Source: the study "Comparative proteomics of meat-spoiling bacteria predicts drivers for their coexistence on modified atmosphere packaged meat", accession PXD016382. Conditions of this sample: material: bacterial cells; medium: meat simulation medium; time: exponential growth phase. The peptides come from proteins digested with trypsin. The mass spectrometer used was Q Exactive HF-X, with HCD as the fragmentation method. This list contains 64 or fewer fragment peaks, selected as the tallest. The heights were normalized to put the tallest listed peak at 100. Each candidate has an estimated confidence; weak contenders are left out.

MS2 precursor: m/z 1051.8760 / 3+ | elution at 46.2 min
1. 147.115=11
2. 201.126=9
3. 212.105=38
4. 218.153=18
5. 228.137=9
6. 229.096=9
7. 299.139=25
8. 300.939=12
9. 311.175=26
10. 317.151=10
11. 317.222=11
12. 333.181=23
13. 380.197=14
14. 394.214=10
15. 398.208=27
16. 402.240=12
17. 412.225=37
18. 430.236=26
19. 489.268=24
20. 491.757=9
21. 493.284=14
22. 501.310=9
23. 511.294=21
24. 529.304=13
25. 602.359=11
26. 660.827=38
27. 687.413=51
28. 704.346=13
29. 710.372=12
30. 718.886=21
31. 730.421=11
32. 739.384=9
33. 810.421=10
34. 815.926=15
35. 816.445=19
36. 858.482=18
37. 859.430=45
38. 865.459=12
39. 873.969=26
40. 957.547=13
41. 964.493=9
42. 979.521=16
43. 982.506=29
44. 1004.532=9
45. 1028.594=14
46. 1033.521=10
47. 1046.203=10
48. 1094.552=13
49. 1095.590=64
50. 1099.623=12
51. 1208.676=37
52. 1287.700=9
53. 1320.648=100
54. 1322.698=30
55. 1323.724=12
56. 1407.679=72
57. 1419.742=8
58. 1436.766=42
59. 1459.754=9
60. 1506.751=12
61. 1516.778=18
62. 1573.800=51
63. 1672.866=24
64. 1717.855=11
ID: TVVGSHGTATAIINNPNVSPEDYEPTTAVAK (near certain)
Modified residues: none; Theoretical neutral mass: 3152.5626 Da; Share of listed intensity explained: 62%; Cleavages seen: 16 of 30; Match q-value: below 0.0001; Measured neutral mass: 3152.606 Da; Residues whose order the peaks leave open: T1-V2, V3-T8, T10-A11, P16-N17, P20-E21, Y23-E24, P25-A28
Ion assignments: y1+ 147.115, y2+ 218.153, y3+ 317.222, y7+ 687.413, y9+ 979.521, y10+ 1094.552, y12+ 1320.648, y12++ 660.827, y13+ 1407.679, y13++ 704.346, y14+ 1506.751, y16+ 1717.855, y16++ 859.430, b2+ 201.126, b8+ 739.384, b9+ 810.421, b11+ 982.506, b11++ 491.757, b12+ 1095.590, b13+ 1208.676, b15+ 1436.766, b15++ 718.886, b18++ 873.969, b11-H2O+ 964.493, b15-NH3+ 1419.742, b15-NH3++ 710.372, b17-NH3++ 815.926, b18-NH3++ 865.459, parent-NH3+++ 1046.203, int(NP) 212.105, int(IN) 228.137, int(NN) 229.096, int(PNV) 311.175, int(PNVS) 398.208